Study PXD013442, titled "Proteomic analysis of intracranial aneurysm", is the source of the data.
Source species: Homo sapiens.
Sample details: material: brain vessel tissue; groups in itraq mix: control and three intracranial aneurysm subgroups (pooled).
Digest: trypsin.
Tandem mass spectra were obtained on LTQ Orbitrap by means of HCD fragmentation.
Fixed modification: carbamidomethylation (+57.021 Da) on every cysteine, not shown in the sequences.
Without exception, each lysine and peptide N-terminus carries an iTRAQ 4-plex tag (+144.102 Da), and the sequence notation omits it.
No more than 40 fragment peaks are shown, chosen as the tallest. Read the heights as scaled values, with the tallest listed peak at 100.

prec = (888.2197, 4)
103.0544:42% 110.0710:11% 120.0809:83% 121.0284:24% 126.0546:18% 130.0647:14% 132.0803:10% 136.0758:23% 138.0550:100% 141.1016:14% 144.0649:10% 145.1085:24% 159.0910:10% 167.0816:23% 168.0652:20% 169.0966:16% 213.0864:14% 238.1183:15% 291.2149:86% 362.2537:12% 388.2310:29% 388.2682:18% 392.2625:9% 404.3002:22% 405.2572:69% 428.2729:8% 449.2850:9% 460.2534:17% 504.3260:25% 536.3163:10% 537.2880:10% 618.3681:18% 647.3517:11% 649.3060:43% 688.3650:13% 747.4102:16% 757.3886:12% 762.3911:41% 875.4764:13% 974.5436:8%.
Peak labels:
y1 291.2149
Imm-F 120.0809
y2 405.2572
b4 649.3060
b5 762.3911
y2-NH3 388.2310
y3 504.3260
tag ion 145.1085
y4 618.3681
y5 747.4102
internal PA 169.0966
internal PA-CO 141.1016
b6 875.4764
y16+++ 647.3517
Imm-W 159.0910
y9++ 537.2880
b7 974.5436
Assignment: DQFNLIVFSTEATQWRPSLVPASAENVNK
Match confidence: 0.90
Elemental formula: C154[13C]6H249N41[15N]2O48; Calculated mass: 3548.8507 Da; Mass error: -0.3 ppm; Intensity explained: 53%; Bonds covered: 11 of 28; Source protein: Inter-alpha-trypsin inhibitor heavy chain H4 (ITIH4, Q14624); Species: Homo sapiens; Neutral mass: 3548.850 Da; Order taken from the database: D1-N4, F8-T13, Q14-V20, P21-A24